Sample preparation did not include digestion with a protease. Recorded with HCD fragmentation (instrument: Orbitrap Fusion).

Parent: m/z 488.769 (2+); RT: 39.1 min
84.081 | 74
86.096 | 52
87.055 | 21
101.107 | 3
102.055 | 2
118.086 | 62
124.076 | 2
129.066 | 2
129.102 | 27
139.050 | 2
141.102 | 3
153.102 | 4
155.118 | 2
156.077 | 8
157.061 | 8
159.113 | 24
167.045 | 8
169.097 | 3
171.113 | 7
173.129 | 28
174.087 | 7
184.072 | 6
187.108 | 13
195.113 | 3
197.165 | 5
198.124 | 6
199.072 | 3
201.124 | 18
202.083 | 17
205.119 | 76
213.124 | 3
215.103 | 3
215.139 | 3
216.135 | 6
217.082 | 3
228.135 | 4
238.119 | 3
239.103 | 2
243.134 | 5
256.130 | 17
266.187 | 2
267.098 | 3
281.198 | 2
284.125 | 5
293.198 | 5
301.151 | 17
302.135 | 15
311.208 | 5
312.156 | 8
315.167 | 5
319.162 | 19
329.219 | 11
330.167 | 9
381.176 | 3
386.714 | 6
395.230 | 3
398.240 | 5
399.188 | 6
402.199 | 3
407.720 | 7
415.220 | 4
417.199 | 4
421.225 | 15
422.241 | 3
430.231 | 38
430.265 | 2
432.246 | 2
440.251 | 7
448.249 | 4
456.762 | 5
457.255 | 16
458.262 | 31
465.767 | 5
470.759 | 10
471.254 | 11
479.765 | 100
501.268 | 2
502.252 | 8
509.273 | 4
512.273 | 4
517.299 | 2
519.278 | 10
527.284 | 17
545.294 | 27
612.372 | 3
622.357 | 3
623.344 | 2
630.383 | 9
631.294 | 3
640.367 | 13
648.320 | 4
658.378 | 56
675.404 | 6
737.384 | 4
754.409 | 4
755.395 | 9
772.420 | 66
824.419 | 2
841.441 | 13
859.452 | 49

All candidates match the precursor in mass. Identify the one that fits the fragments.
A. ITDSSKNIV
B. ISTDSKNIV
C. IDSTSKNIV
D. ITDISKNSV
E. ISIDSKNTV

Candidate D: ITDISKNSV.

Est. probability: 90%
Marked peaks: 118.09 y1; 205.12 y2; 319.16 y3; 215.14 b2; 330.17 b3; 658.38 b6; 772.42 b7; 386.71 b7++; 859.45 b8; 430.23 b8++; 187.11 y2-H2O; 301.15 y3-H2O; 302.14 y3-NH3; 312.16 b3-H2O; 512.27 b5-H2O; 640.37 b6-H2O; 754.41 b7-H2O; 755.40 b7-NH3; 841.44 b8-H2O; 421.23 b8-H2O++; 630.38 a6; 479.77 precursor-H2O++; 173.13 int. IS-CO; 174.09 int. NS-CO; 184.07 int. NS-H2O; 199.07 int. TD-H2O; 201.12 int. IS; 202.08 int. NS; 217.08 int. TD; 417.20 int. TDIS; 84.08 immonium K-NH3; 86.10 immonium L/I; 87.06 immonium N; 101.11 immonium K
Looks chimeric with: KSISENIVS (2+, m/z 488.77): 216.14 b2; 329.22 b3; 432.25 y4; 545.29 b5; 648.32 y6